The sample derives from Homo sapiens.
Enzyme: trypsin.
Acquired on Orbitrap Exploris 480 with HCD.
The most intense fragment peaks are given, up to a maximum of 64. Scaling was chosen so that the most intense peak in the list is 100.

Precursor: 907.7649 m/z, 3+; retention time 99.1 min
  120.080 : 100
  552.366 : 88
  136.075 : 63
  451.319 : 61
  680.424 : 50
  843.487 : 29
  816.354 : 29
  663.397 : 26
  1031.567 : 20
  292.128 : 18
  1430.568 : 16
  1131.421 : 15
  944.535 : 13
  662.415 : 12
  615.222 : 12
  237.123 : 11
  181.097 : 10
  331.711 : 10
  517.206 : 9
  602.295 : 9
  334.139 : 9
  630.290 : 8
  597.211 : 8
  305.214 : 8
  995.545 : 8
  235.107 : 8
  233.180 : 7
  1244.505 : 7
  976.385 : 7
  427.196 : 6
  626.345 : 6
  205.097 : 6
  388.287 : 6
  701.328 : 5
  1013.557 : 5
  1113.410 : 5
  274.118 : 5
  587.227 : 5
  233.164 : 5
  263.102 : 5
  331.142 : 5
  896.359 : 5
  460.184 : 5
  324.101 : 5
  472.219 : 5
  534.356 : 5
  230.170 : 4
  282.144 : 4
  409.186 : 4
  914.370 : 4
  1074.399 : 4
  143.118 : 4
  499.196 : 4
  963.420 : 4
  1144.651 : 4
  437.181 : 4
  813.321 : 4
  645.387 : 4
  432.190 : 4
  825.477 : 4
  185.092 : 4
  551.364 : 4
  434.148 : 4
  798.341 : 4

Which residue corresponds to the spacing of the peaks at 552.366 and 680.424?
gap=128.058; residue=glutamine (Q); residue mass=128.059

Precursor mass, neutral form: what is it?
A neutral mass of 2720.273 Da follows from (m/z − 1.00728) × 3.

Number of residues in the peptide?
Peptide length = 21 residues.

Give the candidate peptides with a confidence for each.
FGSYC(cam)PTTC(cam)GIADFLSTYQTK(tmtpro), 99%

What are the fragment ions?
120.080 immonium F | 136.075 immonium Y | 205.097 b(2)+ | 235.107 int DF-CO | 263.102 int DF | 274.118 b(3)-H2O+ | 292.128 b(3)+ | 305.214 cleaved tag | 324.101 int YC(cam) | 331.142 int C(cam)GI | 331.711 y(3)-H2O++ | 334.139 int ADF | 432.190 int TC(cam)GI | 437.181 b(4)-H2O+ | 451.319 y(1)+ | 460.184 int C(cam)PTT | 517.206 int PTTC(cam)G | 534.356 y(2)-H2O+ | 552.366 y(2)+ | 587.227 a(5)+ | 597.211 b(5)-H2O+ | 615.222 b(5)+ | 630.290 int PTTC(cam)GI | 662.415 y(3)-H2O+ | 663.397 y(3)-NH3+ | 680.424 y(3)+ | 813.321 b(7)+ | 825.477 y(4)-H2O+ | 843.487 y(4)+ | 896.359 b(8)-H2O+ | 914.370 b(8)+ | 944.535 y(5)+ | 1013.557 y(6)-H2O+ | 1031.567 y(6)+ | 1074.399 b(9)+ | 1113.410 b(10)-H2O+ | 1131.421 b(10)+ | 1144.651 y(7)+ | 1244.505 b(11)+ | 1430.568 b(13)+

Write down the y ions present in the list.
y1, y2, y3, y4, y5, y6 and y7.